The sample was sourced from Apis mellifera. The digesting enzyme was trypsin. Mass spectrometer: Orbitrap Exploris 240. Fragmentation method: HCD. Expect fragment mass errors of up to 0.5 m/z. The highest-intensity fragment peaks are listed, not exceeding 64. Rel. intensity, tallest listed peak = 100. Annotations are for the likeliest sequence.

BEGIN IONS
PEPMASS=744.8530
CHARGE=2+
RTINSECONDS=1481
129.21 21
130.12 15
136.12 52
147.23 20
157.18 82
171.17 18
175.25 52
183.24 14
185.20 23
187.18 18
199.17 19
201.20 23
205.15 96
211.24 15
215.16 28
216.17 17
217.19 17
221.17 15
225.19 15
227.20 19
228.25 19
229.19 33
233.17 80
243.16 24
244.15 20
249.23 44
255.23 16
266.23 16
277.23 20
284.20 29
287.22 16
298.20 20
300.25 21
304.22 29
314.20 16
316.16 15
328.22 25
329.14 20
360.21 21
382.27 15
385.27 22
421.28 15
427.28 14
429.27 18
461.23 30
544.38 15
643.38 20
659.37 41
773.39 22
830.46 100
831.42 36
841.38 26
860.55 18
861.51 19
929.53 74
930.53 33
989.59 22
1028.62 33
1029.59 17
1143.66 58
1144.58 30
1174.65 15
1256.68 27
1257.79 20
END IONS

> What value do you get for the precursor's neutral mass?
The m/z less the proton mass (1.00728), all multiplied by 2, is 1487.691 Da.

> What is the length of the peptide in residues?
Peptide length = 13 residues.

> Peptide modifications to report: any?
No.

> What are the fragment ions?
157.18 [y1-18] | 175.25 [y1] | 205.15 [a2] | 215.16 [b2-18] | 233.17 [b2] | 287.22 [y2-17] | 304.22 [y2] | 328.22 [b3-18] | 461.23 [b4] | 659.37 [y5 or b6] | 773.39 [y6] | 830.46 [y7] | 831.42 [y7 M+1] | 929.53 [y8] | 930.53 [y8 M+1] | 1028.62 [y9] | 1029.59 [y9 M+1] | 1143.66 [y10] | 1144.58 [y10 M+1] | 1256.68 [y11] | 1257.79 [y11 M+1]

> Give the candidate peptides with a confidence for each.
{"TMIDVVGNPEEER": 0.99}

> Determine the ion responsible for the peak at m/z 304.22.
It is y2 at m/z 304.22: the last 2 residues (ER), charge 1+.